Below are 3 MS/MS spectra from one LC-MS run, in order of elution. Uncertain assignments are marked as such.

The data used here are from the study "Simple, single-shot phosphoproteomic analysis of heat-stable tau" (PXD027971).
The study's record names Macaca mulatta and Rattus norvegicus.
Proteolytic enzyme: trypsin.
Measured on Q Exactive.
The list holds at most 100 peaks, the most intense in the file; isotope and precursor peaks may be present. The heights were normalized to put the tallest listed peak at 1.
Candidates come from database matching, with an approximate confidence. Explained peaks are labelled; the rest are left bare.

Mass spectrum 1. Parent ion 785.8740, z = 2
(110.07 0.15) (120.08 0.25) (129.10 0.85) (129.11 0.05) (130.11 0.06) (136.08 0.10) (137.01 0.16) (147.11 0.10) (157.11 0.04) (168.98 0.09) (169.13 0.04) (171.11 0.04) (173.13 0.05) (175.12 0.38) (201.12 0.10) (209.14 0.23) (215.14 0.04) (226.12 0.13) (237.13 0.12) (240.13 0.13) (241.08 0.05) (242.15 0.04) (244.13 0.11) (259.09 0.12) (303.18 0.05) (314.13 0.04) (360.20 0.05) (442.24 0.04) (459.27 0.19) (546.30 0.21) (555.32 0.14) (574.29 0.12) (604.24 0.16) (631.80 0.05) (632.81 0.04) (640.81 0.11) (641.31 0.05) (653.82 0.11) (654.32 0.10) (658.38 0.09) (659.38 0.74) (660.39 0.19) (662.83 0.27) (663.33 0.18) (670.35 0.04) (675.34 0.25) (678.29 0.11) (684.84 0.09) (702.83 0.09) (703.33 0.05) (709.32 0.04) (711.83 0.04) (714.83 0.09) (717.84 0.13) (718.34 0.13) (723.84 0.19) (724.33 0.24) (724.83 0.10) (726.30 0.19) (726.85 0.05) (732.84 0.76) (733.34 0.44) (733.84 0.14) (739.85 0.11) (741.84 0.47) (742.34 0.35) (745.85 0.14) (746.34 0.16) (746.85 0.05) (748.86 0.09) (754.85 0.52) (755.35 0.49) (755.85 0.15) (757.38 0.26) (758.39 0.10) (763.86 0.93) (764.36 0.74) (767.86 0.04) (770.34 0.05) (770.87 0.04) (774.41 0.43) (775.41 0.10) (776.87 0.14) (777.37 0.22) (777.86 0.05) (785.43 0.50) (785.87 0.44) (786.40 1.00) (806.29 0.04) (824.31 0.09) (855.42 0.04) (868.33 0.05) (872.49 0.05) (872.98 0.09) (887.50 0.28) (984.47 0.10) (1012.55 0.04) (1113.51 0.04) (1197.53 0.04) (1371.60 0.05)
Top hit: unknown

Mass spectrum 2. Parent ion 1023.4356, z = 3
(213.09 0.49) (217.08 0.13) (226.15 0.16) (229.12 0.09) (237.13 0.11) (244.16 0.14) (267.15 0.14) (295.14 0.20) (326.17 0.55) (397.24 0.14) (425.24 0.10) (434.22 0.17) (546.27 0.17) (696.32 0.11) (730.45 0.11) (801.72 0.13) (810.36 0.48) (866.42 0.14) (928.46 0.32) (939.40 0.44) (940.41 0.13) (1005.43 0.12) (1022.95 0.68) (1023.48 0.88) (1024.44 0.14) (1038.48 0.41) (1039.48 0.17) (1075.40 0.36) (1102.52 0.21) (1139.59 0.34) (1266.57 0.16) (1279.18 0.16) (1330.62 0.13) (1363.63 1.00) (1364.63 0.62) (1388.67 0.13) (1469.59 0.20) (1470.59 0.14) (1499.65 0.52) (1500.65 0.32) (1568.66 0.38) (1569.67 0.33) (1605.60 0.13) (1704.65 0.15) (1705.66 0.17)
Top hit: none found

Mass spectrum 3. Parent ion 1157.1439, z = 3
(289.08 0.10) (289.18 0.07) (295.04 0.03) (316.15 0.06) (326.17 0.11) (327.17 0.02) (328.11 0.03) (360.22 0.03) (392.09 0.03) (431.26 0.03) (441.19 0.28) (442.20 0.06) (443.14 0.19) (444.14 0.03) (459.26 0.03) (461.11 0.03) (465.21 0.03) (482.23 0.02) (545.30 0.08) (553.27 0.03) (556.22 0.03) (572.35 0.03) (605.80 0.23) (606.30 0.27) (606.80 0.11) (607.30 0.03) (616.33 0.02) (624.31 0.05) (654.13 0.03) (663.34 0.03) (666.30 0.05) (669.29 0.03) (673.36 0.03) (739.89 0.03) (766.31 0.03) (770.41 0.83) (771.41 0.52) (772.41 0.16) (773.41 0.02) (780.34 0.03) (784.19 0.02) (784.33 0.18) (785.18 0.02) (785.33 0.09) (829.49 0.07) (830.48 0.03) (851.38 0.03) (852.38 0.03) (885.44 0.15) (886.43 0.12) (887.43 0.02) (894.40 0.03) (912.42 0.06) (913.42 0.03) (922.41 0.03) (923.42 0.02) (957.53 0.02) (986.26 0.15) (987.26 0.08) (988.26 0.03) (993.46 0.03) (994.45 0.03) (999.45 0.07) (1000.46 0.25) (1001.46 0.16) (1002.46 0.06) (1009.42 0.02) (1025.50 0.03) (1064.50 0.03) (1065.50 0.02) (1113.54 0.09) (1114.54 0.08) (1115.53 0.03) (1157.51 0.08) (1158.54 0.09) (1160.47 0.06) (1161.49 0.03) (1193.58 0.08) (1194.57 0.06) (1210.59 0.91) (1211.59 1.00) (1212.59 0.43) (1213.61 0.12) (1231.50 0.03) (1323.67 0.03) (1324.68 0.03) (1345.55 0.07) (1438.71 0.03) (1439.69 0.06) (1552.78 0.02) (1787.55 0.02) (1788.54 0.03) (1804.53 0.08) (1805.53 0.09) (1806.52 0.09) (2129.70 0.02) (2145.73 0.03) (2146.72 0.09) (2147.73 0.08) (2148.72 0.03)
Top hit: no reliable match